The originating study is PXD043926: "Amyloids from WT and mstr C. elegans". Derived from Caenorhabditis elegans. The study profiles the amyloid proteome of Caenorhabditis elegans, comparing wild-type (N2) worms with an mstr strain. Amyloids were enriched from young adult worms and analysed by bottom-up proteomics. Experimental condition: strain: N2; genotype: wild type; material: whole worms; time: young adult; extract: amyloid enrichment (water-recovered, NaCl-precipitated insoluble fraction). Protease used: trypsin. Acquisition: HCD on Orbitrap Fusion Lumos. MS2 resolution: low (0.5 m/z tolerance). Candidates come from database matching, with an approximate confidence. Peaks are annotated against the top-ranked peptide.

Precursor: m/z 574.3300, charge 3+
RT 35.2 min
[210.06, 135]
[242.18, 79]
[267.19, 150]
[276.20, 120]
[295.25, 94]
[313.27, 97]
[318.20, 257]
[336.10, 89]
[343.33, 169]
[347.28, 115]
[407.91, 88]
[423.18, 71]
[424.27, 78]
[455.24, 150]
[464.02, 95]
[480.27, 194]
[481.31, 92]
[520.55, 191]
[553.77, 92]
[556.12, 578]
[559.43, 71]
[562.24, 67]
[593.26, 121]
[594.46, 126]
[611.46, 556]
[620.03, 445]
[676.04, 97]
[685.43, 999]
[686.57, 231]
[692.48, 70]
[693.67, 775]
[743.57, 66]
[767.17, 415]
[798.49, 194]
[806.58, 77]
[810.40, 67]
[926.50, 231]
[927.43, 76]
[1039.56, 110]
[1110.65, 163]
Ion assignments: 685.43 is y6, 343.33 is y6²⁺, 798.49 is y7 +I, 267.19 is y7³⁺, 926.50 is y8 +Q, 464.02 is y8²⁺, 1039.56 is y9 +L, 520.55 is y9²⁺, 347.28 is y9³⁺, 1110.65 is y10 +A, 556.12 is y10²⁺, 620.03 is y11²⁺ +Q, 693.67 is y12²⁺ +F, 767.17 is y13²⁺ +F, 810.40 is y14²⁺ +S, 336.10 is b3 +TSF, 242.18 is b4²⁺ +F, 318.20 is b3-H2O, 593.26 is b5-H2O, 686.57 is y6+i, 927.43 is y8+i
Top hit: TSFFQALQIPTKIAR [0.99]
PTMs: none | Calculated monoisotopic mass: 1719.9672 Da | Share of listed intensity explained: 70% | Bond coverage: 9 of 14 | From protein: Large ribosomal subunit protein uL10 (rplp-0, Q93572) | Protein's organism: Caenorhabditis elegans | Precursor neutral mass: 1719.968 Da | Order taken from the database: P10-R15